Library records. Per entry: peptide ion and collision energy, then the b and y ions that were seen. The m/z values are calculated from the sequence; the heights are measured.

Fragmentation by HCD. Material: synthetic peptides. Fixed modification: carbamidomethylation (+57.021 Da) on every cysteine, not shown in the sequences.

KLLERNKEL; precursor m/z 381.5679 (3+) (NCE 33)
132.102  420 (y1); 242.186  26 (b2); 330.195  39 (y5(2+)); 355.270  37 (b3); 377.732  81 (b6(2+))
389.239  53 (y3); 394.717  210 (y6(2+)); 451.259  473 (y7(2+)); 507.801  415 (y8(2+)); 659.383  161 (y5)
754.457  619 (b6); 788.426  999 (y6); 901.510  796 (y7)

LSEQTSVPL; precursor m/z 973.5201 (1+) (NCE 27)
201.123  70 (b2); 229.155  465 (y2); 328.223  74 (y3); 330.166  109 (b3); 458.225  559 (b4)
559.272  513 (b5); 646.304  433 (b6); 745.373  999 (b7)

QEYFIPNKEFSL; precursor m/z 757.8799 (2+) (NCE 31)
132.102  40 (y1); 219.134  144 (y2); 258.108  266 (b2); 366.202  23 (y3); 417.721  32 (y7(2+))
421.172  233 (b3); 474.263  6 (y8(2+)); 495.245  7 (y4); 568.240  160 (b4); 623.340  79 (y5)
681.324  45 (b5); 692.333  20 (b11(2+)); 737.383  45 (y6); 834.436  999 (y7); 947.520  143 (y8)
1094.588  58 (y9); 1149.557  15 (b9); 1257.651  65 (y10); 1296.626  7 (b10); 1386.694  5 (y11)

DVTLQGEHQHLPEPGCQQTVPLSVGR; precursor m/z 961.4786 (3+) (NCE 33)
175.119  41 (y1); 215.103  179 (b2); 232.140  81 (y2); 314.692  26 (y6(2+)); 316.150  263 (b3)
331.209  50 (y3); 418.241  111 (y4); 429.234  36 (b4); 531.325  33 (y5); 557.293  13 (b5)
573.270  115 (b10(2+)); 614.314  23 (b6); 622.824  9 (y11(2+)); 628.378  999 (y6); 629.812  51 (b11(2+))
678.339  9 (b12(2+)); 699.862  472 (y13(2+)); 727.446  175 (y7); 742.860  65 (b13(2+)); 743.357  72 (b7)
764.383  6 (y14(2+)); 812.909  78 (y15(2+)); 819.897  11 (b15(2+)); 828.494  280 (y8); 869.451  17 (y16(2+))
880.416  65 (b8); 899.912  13 (b16(2+)); 937.981  14 (y17(2+)); 956.552  170 (y9); 963.942  21 (b17(2+))
1002.010  6 (y18(2+)); 1008.474  104 (b9); 1027.971  17 (b18(2+)); 1070.539  39 (y19(2+)); 1078.495  7 (b19(2+))
1084.611  100 (y10); 1128.029  7 (b20(2+)); 1135.061  8 (y20(2+)); 1145.533  201 (b10); 1163.572  42 (y21(2+))
1244.642  41 (y11); 1258.617  209 (b11); 1284.143  12 (y23(2+)); 1301.663  60 (y12); 1334.667  16 (y24(2+))
1355.670  9 (b12); 1398.716  235 (y13); 1484.713  111 (b13); 1527.758  24 (y14); 1624.811  148 (y15)
1737.895  18 (y16); 1874.954  7 (y17)

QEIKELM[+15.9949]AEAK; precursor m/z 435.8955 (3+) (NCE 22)
147.113  81 (y1); 209.618  26 (y4(2+)); 218.150  481 (y2); 258.108  79 (b2); 283.136  121 (y5(2+))
339.678  83 (y6(2+)); 347.193  86 (y3); 371.193  8 (b3); 418.230  715 (y4); 444.728  11 (b7(2+))
468.247  999 (y8(2+)); 480.247  7 (b8(2+)); 524.789  813 (y9(2+)); 544.768  42 (b9(2+)); 565.265  345 (y5)
580.287  158 (b10(2+)); 589.310  137 (y10(2+)); 678.349  40 (y6); 807.392  97 (y7)

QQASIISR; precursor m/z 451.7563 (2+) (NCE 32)
175.119  205 (y1); 244.663  24 (y4(2+)); 257.124  57 (b2); 262.151  315 (y2); 328.162  19 (b3)
375.235  568 (y3); 488.319  304 (y4); 575.351  588 (y5); 646.388  999 (y6); 728.394  7 (b7)
774.447  81 (y7)

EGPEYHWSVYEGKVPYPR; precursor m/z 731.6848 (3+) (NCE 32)
175.119  127 (y1); 266.648  76 (y4(2+)); 272.172  88 (y2); 408.740  15 (y7(2+)); 413.167  17 (b4)
435.235  29 (y3); 532.288  999 (y4); 554.793  56 (y9(2+)); 631.356  272 (y5); 647.843  38 (y11(2+))
713.289  40 (b6); 740.883  57 (y12(2+)); 759.451  27 (y6); 809.412  89 (y13(2+)); 816.473  207 (y7)
831.383  37 (b14(2+)); 890.944  45 (y14(2+)); 899.368  48 (b7); 945.515  112 (y8); 986.400  29 (b8)
1032.502  22 (y17(2+)); 1085.469  51 (b9); 1108.579  62 (y9); 1207.647  17 (y10); 1248.532  36 (b10)
1294.679  53 (y11); 1377.575  25 (b11); 1434.596  22 (b12); 1480.758  26 (y12)

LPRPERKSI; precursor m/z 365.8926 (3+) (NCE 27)
132.102  3 (y1); 184.126  1 (b3(2+)); 219.134  3 (y2); 252.169  4 (y4(2+)); 347.229  2 (y3)
365.216  1 (y6(2+)); 367.245  1 (b3); 375.224  3 (b6(2+)); 439.272  24 (b7(2+)); 443.267  17 (y7(2+))
482.788  43 (b8(2+)); 491.793  999 (y8(2+)); 503.330  3 (y4); 593.341  4 (b5); 632.373  1 (y5)
729.425  28 (y6)

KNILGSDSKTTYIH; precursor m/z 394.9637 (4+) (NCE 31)
156.077  999 (y1); 243.145  106 (b2); 267.140  8 (y4(2+)); 269.161  122 (y2); 356.229  659 (b3)
381.711  26 (y6(2+)); 425.227  108 (y7(2+)); 432.224  67 (y3); 469.313  25 (b4); 482.740  74 (y8(2+))
526.256  50 (y9(2+)); 526.335  49 (b5); 533.272  62 (y4); 554.767  183 (y10(2+)); 634.320  144 (y5)
762.414  19 (y6); 849.446  24 (y7)

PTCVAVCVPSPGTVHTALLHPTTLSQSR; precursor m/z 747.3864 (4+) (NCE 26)
175.119  54 (y1); 199.108  121 (b2); 359.138  151 (b3); 445.241  252 (y8(2+)); 458.207  237 (b4)
477.242  34 (y4); 521.286  29 (y14(3+)); 529.244  260 (b5); 570.312  33 (y10(2+)); 628.312  352 (b6)
639.350  565 (y18(3+)); 668.360  91 (y19(3+)); 691.373  120 (y6); 700.024  52 (b20(3+)); 700.711  763 (y20(3+))
712.896  70 (y13(2+)); 732.375  43 (b21(3+)); 733.734  82 (y21(3+)); 781.426  144 (y14(2+)); 787.078  65 (y22(3+))
788.343  320 (b7); 820.101  55 (y23(3+)); 887.411  268 (b8); 889.474  305 (y8); 909.995  59 (y17(2+))
958.521  430 (y18(2+)); 1002.037  115 (y19(2+)); 1026.533  79 (y9); 1050.563  999 (y20(2+))

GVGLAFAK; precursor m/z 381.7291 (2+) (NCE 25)
147.113  158 (y1); 157.097  251 (b2); 214.119  52 (b3); 218.150  91 (y2); 365.218  78 (y3)
436.255  196 (y4); 549.340  59 (y5); 606.361  999 (y6)

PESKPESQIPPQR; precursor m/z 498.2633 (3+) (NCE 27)
175.119  17 (y1); 227.103  81 (b2); 249.145  281 (y4(2+)); 305.687  7 (y5(2+)); 314.135  24 (b3)
334.666  4 (b6(2+)); 378.182  12 (b7(2+)); 400.230  92 (y3); 442.211  200 (b8(2+)); 497.283  999 (y4)
498.753  226 (b9(2+)); 526.280  31 (y9(2+)); 547.280  6 (b10(2+)); 590.328  14 (y10(2+)); 610.367  79 (y5)
633.844  114 (y11(2+)); 659.836  4 (b12(2+)); 668.325  23 (b6); 698.365  112 (y12(2+)); 738.426  15 (y6)
755.357  6 (b7); 825.458  17 (y7); 883.416  150 (b8); 996.500  72 (b9); 1051.553  36 (y9)